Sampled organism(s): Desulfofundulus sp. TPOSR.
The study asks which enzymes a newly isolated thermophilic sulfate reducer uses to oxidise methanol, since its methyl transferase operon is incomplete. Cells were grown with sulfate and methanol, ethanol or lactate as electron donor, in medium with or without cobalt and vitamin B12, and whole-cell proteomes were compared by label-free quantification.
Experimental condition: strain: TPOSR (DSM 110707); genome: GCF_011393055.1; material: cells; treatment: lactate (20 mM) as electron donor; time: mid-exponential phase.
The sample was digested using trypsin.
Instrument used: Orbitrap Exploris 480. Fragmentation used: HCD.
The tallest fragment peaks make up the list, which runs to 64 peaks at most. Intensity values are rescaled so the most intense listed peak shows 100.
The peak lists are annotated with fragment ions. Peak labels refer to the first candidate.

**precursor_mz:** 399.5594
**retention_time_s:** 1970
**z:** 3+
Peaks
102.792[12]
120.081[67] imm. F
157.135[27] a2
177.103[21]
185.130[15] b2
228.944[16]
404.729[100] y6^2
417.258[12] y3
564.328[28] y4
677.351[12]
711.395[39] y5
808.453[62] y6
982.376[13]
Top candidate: LAGFPFFNKR
Match probability: 0.99
Other possibilities: none in contention
PTMs: none | Monoisotopic mass: 1195.6502 Da | Explained intensity: 83% | Backbone bonds with an ion: 5 of 9 | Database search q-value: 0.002 | Protein match: CoB--CoM heterodisulfide reductase subunit C (SAMN02745219_00974, A0A1M6DMA6) | Neutral mass: 1195.656 Da | Termini: one end was not made by the enzyme